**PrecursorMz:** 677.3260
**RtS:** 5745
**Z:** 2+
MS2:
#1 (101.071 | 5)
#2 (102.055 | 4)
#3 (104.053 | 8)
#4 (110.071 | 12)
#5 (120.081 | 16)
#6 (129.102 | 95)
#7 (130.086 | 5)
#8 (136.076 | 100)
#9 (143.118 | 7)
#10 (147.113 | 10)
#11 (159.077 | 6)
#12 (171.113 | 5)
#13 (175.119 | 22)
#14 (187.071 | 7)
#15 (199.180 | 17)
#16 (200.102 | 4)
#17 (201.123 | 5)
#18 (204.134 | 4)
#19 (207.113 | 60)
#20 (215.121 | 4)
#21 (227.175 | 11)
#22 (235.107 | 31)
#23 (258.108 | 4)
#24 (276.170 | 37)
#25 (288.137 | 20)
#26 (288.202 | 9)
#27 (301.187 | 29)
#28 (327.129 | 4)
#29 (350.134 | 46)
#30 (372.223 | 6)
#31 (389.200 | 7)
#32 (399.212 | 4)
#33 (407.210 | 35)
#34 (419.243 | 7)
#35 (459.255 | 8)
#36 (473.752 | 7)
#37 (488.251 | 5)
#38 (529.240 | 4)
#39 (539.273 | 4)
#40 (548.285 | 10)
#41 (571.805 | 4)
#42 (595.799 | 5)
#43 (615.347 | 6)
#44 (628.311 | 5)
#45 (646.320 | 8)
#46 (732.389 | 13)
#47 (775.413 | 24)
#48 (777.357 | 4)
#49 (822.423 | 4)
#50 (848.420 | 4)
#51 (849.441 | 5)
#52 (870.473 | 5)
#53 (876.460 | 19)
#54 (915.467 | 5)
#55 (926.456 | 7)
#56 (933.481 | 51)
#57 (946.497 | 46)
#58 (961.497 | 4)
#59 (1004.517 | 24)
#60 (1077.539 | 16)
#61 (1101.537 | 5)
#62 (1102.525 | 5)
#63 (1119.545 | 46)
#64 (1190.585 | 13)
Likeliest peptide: YADAGTVQEMLR
P(correct): 0.99
Modified residues: none | Calculated monoisotopic mass: 1352.6395 Da | Backbone bonds with an ion: 10 of 11 | Source protein: Conserved oligomeric Golgi complex subunit 1 (COG1, Q8WTW3) | Protein's organism: Homo sapiens | Precursor neutral mass: 1352.637 Da
Peak assignments: y1 175.119, y2 288.202, y3 419.243, y4 548.285, y6 775.413, y7 876.460, y8 933.481, y9 1004.517, y10 1119.545, y11 1190.585, y11++ 595.799, b2 235.107, b3 350.134, y8-H2O 915.467, y10-H2O 1101.537, y10-NH3 1102.525, a2 207.113, internal GT 159.077, internal AD 187.071, internal TV 201.123, internal QE 258.108, Q immonium 101.071, E immonium 102.055, M immonium 104.053, Y immonium 136.076
Looks chimeric with: FKMPSFGVSAPGK, charge 2, m/z 676.86; its peaks: y1 147.113, y2 204.134, b2 276.170, y3 301.187, y4 372.223, b3 407.210, y5 459.255, y7 615.347, y9 849.441, y10 946.497, y11 1077.539

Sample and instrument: The study's record names Homo sapiens and Mus musculus. Cleaved with trypsin. MS instrument: Q Exactive.